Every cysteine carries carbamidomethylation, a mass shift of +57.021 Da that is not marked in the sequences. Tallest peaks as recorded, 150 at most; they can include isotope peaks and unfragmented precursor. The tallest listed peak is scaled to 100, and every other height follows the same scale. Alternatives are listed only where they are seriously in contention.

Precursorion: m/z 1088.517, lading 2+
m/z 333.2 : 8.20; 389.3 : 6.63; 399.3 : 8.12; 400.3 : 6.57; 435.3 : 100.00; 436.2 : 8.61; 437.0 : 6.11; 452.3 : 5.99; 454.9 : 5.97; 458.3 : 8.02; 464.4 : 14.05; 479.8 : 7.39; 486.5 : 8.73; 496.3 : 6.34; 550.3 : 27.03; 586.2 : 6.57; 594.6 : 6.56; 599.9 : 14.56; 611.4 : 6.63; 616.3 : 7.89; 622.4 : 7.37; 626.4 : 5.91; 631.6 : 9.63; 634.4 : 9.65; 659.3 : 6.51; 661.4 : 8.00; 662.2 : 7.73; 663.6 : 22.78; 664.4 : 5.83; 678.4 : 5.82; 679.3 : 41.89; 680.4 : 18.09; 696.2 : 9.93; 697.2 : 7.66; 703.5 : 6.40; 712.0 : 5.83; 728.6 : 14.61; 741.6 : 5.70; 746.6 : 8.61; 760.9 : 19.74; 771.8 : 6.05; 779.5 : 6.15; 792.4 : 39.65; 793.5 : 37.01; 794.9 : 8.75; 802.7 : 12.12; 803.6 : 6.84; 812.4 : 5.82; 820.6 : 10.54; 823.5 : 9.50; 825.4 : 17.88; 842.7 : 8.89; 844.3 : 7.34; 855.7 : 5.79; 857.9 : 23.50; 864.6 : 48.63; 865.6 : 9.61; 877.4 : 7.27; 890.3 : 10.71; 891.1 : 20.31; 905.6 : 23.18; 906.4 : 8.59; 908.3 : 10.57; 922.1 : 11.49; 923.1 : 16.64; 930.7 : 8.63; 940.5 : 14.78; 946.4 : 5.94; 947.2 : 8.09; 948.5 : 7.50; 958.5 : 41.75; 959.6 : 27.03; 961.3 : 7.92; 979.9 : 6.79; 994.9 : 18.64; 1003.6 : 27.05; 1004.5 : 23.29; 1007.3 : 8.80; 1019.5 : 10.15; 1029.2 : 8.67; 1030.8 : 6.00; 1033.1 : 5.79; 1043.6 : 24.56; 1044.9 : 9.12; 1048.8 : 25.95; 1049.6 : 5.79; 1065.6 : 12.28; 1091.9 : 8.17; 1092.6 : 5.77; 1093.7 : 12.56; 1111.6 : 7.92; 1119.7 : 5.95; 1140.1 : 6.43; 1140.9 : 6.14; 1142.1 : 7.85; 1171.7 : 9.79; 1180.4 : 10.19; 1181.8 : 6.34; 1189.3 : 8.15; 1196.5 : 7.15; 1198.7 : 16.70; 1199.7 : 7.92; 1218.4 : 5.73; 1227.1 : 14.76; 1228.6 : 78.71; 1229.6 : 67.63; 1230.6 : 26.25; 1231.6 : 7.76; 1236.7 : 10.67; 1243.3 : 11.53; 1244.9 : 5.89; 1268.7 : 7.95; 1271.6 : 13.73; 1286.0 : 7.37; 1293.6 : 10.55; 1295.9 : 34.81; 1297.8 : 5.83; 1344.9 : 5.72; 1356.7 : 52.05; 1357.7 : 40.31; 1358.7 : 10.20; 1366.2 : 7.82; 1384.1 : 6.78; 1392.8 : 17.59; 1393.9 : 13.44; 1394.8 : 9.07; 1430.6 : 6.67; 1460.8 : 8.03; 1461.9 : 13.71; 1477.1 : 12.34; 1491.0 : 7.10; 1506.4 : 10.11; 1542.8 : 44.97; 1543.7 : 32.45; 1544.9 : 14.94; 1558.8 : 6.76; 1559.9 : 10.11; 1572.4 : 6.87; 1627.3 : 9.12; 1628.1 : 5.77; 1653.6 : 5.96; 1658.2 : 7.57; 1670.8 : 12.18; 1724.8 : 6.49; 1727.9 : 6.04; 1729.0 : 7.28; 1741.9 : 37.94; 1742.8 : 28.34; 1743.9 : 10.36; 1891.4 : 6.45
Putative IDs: {"AVYDGQWKYCLIEDYPR": "firm, 99%"}
Mods: only the fixed ones; Share of listed intensity explained: 40%; Bond coverage: 13 of 16; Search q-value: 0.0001; Organism: Sus scrofa; Precursor neutral mass: 2175.019 Da
Peak assignments:
mz,ion
435.3,y3
550.3,y4
679.3,y5
792.4,y6
905.6,y7
1065.6,y8
1228.6,y9
1356.7,y10
1542.8,y11
1670.8,y12
1727.9,y13
864.6,y13++
922.1,y14++
1003.6,y15++
634.4,b6
948.5,b8
1111.6,b9
1271.6,b10
1741.9,b14
661.4,y5-H2O
616.3,b6-H2O
1724.8,b14-NH3
436.2,y3 isotope
680.4,y5 isotope
906.4,y7 isotope
1229.6,y9 isotope
1357.7,y10 isotope
1543.7,y11 isotope
1729.0,y13 isotope
1742.8,b14 isotope

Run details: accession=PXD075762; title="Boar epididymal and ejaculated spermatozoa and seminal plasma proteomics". The sample was sourced from Sus scrofa domesticus. Recorded for this sample: strain: Pietrain; material: epididymal spermatozoa; health: mature fertile; fraction: gel band 14; extract: SDS extraction, SDS-PAGE in-gel tryptic digest. The proteins underwent trypsin digestion. Acquired on LTQ Orbitrap Velos with CID. Fragment tolerance: 0.5 m/z.